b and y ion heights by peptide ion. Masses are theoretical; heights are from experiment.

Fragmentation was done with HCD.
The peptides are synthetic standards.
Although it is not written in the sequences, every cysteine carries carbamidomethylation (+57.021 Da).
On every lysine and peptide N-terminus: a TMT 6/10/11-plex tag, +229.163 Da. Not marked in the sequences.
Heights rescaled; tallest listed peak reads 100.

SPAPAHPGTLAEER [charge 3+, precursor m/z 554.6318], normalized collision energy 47
175.119 42 y1,
304.162 37 y2,
317.202 63 b1,
395.724 2 b6^2,
414.255 4 b2,
433.204 4 y3,
485.292 100 b3,
504.241 12 y4,
523.285 2 b9^2,
582.345 11 b4,
617.325 8 y5,
653.382 36 b5,
718.373 6 y6,
775.394 18 y7,
790.441 2 b6,
872.447 25 y8

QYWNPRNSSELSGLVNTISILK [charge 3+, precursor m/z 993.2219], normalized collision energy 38
358.229 28 b1,
376.276 100 y1,
489.360 64 y2,
521.292 23 b2,
602.444 21 y3,
689.476 77 y4,
707.371 15 b3,
746.363 21 b10^2,
802.560 26 y5,
802.905 10 b11^2,
821.414 28 b4,
846.421 15 b12^2,
874.931 54 b13^2,
903.608 21 y6,
918.467 13 b5,
931.473 51 b14^2,
981.008 23 b15^2,
1017.651 26 y7,
1038.029 26 b16^2,
1074.568 5 b6,
1079.126 8 y18^2,
1088.553 15 b17^2,
1188.611 8 b7

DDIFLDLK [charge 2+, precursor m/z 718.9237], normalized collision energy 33
345.197 32 b1,
376.276 31 y1,
460.224 79 b2,
489.360 100 y2,
573.308 21 b3,
604.387 15 y3,
717.471 10 y4,
720.377 14 b4,
833.461 7 b5,
864.539 10 y5,
948.488 29 b6,
977.623 10 y6,
1061.572 4 b7,
1092.650 5 y7

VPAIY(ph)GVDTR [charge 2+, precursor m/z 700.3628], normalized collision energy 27
276.167 100 y2,
329.239 83 b1,
391.194 3 y3,
497.328 2 b3,
536.247 6 y9^2,
610.413 3 b4,
790.313 1 y6,
853.442 1 b5,
903.397 1 y7,
1009.532 2 b7,
1071.487 45 y9,
1124.559 35 b8

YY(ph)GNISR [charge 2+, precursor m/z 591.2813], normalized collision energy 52
175.119 100 y1,
262.151 28 y2,
375.235 8 y3,
393.234 66 b1,
489.278 2 y4,
546.299 5 y5,
636.263 21 b2,
693.285 12 b3,
789.329 2 y6,
807.328 18 b4

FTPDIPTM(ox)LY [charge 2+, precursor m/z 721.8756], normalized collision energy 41
182.081 2 y1,
295.165 2 y2,
377.239 10 b1,
478.286 19 b2,
690.366 100 b4,
803.450 28 b5,
1001.551 2 b7

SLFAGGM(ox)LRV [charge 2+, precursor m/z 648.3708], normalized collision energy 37
118.086 3 y1,
274.187 10 y2,
317.202 100 b1,
387.271 28 y3,
430.286 70 b2,
577.355 60 b3,
589.831 11 b9^2,
591.328 12 y5,
705.413 28 b5,
719.387 8 y7,
762.435 77 b6,
866.455 8 y8,
909.470 19 b7,
979.539 11 y9,
1022.554 6 b8

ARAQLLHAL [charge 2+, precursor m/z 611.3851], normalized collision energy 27
203.139 2 y2,
340.198 17 y3,
441.790 7 b6^2,
453.282 3 y4,
457.308 1 b2,
510.319 100 b7^2,
545.838 87 b8^2,
566.366 1 y5,
656.404 2 b4,
769.488 3 b5,
882.572 17 b6,
1019.631 2 b7